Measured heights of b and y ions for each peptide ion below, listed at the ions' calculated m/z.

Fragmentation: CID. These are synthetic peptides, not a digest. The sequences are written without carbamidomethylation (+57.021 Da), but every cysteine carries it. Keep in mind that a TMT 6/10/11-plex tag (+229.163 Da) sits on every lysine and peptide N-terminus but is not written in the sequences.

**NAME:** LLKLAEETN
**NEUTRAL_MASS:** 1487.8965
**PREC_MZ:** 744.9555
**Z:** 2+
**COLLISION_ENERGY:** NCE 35
Peak  m/z  Relative intensity  ion
1  628.40  100  b7++
2  678.93  100  b8++
3  563.88  75  b6++
4  499.36  30  b5++
5  463.84  21  b4++
6  343.25  11  b1
7  1146.66  9  y8
8  456.34  8  b2
9  813.60  8  b3
10  997.72  6  b5
11  1033.57  6  y7
12  926.68  4  b4
13  1126.76  4  b6
14  1255.80  3  b7
15  676.31  2  y6
16  234.11  1  y2
17  573.83  1  y8++

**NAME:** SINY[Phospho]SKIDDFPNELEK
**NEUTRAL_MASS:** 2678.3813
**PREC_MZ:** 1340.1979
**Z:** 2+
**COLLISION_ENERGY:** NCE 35
Peak  m/z  Relative intensity  ion
1  1105.61  100  y7
2  1574.79  64  b9
3  1220.64  42  y8
4  1459.76  36  b8
5  958.54  21  y6
6  1088.04  17  b14++
7  1721.86  10  b10
8  1231.65  7  b6
9  618.40  6  y3
10  1152.56  6  b15++
11  1448.75  5  y10
12  505.32  4  y2
13  747.45  4  y4
14  787.36  3  b4
15  861.49  3  y5
16  1125.56  3  y14++
17  1182.10  3  y15++
18  1344.73  3  b7
19  544.33  2  b3
20  1806.00  2  y11
21  1893.04  2  y12
22  376.28  1  y1
23  730.38  1  b8++
24  1031.50  1  b13++
25  1068.54  1  y13++
26  1932.95  1  b12

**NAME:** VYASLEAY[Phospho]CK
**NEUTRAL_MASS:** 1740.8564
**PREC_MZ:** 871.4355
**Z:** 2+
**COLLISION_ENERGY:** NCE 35
Peak  m/z  Relative intensity  ion
1  850.37  100  y4
2  892.50  65  b6
3  1413.63  64  y9
4  376.28  61  y1
5  1179.53  55  y7
6  492.30  54  b2
7  650.37  52  b4
8  563.34  45  b3
9  763.46  45  b5
10  329.24  43  b1
11  1250.57  36  y8
12  1092.50  33  y6
13  779.34  32  y3
14  963.53  29  b7
15  536.31  25  y2
16  1366.60  22  b9
17  1206.56  16  b8
18  546.75  8  y6++
19  707.32  6  y9++
20  490.21  5  y5++
21  590.27  5  y7++
22  979.42  4  y5
23  625.79  2  y8++

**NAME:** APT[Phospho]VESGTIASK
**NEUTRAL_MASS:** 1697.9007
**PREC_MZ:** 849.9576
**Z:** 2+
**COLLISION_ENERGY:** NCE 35
Peak  m/z  Relative intensity  ion
1  1120.64  100  y9
2  1021.57  78  y8
3  892.53  52  y7
4  301.21  43  b1
5  534.34  33  y3
6  805.50  32  y6
7  1301.66  29  y10
8  376.28  28  y1
9  1398.71  27  y11
10  807.39  26  b5
11  651.33  17  y10++
12  463.31  15  y2
13  579.27  15  b3
14  647.43  11  y4
15  678.34  10  b4
16  699.86  9  y11++
17  748.48  9  y5
18  1236.61  5  b10
19  1165.57  4  b9
20  894.42  3  b6
21  1323.64  3  b11
22  398.26  2  b2
23  560.82  2  y9++
24  951.44  2  b7

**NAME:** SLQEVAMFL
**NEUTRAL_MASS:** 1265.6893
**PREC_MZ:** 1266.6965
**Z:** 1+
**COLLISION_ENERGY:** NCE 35
Peak  m/z  Relative intensity  ion
1  857.49  100  b6
2  988.53  79  b7
3  786.46  72  b5
4  687.39  70  b4
5  1135.60  36  b8
6  558.34  23  b3
7  430.29  8  b2

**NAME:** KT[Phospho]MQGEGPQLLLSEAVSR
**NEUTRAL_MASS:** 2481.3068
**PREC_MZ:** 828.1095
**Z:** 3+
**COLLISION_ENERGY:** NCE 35
Peak  m/z  Relative intensity  ion
1  761.42  100  y7
2  804.91  80  b10++
3  874.50  76  y8
4  606.85  71  y11++
5  648.33  66  y6
6  558.32  63  y10++
7  699.88  63  y13++
8  748.37  63  b9++
9  1269.72  62  y12
10  514.27  56  b4++
11  861.46  54  b11++
12  635.82  48  b7++
13  1212.69  45  y11
14  987.58  41  y9
15  1115.64  37  y10
16  1270.63  37  b7
17  1213.61  32  b6
18  1714.88  31  y16
19  432.26  30  y4
20  1455.78  30  y14
21  918.00  29  b12++
22  384.72  28  b2++
23  587.43  27  b1
24  948.45  25  y17++
25  561.30  22  y5
26  1061.55  21  b15++
27  857.94  20  y16++
28  542.78  18  b5++
29  768.44  18  b2
30  450.24  16  b3++
31  1154.60  16  b17++
32  1027.54  15  b4
33  1026.04  14  b14++
34  792.42  13  y15++
35  1583.84  13  y15
36  728.39  12  y14++
37  1111.09  12  b16++
38  1398.76  9  y13
39  684.34  8  b8++
40  1084.56  8  b5
41  294.22  7  b1++
42  899.48  7  b3
43  361.22  5  y3
44  262.15  4  y2
45  961.51  3  b13++
46  1495.74  3  b9
47  381.21  2  y7++
48  1367.68  2  b8

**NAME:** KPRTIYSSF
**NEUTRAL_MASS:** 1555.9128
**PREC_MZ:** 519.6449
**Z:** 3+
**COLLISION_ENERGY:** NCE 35
Peak  m/z  Relative intensity  ion
1  471.32  100  b4++
2  696.42  68  b8++
3  652.91  46  b7++
4  609.39  30  b6++
5  437.23  26  y7++
6  166.09  12  y1
7  253.12  9  y2
8  294.22  8  b1++
9  503.21  8  y4
10  587.43  7  b1
11  527.86  6  b5++
12  420.79  5  b3++
13  970.50  4  y8
14  342.74  3  b2++
15  717.35  2  y6
16  340.15  1  y3
17  485.75  1  y8++

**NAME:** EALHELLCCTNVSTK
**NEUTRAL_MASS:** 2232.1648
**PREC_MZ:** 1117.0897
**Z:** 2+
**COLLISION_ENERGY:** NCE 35
Peak  m/z  Relative intensity  ion
1  809.44  100  b5
2  1198.58  92  y8
3  922.52  89  b6
4  1311.66  72  y9
5  1035.60  68  b7
6  1038.55  66  y7
7  1424.74  64  y10
8  564.36  58  y3
9  543.33  56  b3
10  680.39  53  b4
11  1690.85  45  y12
12  1553.79  42  y11
13  430.25  39  b2
14  1669.82  33  b12
15  777.47  29  y5
16  878.51  26  y6
17  477.32  21  y2
18  1195.63  18  b8
19  359.21  16  b1
20  376.28  16  y1
21  1570.76  16  b11
22  663.42  13  y4
23  845.93  13  y12++
24  937.99  13  y14++
25  1874.97  13  y14
26  1803.93  12  y13
27  929.46  6  b14++
28  1355.66  6  b9
29  1456.71  5  b10
30  1756.86  5  b13
31  785.88  4  b11++
32  902.47  4  y13++
33  1857.90  4  b14
34  518.31  2  b7++
35  835.42  2  b12++
36  678.34  1  b9++

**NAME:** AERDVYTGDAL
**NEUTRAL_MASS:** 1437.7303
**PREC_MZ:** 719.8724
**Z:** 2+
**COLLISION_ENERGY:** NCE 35
Peak  m/z  Relative intensity  ion
1  618.81  100  b9++
2  654.33  39  b10++
3  701.38  30  b4
4  569.77  12  y10++
5  561.29  6  b8++
6  532.78  4  b7++
7  430.25  3  b2
8  482.26  3  b6++
9  963.51  3  b6
10  476.24  2  y5
11  800.45  2  b5
12  1009.49  2  y9
13  1121.58  2  b8
14  400.73  1  b5++
15  586.35  1  b3
16  738.37  1  y7
17  1236.61  1  b9
18  1307.64  1  b10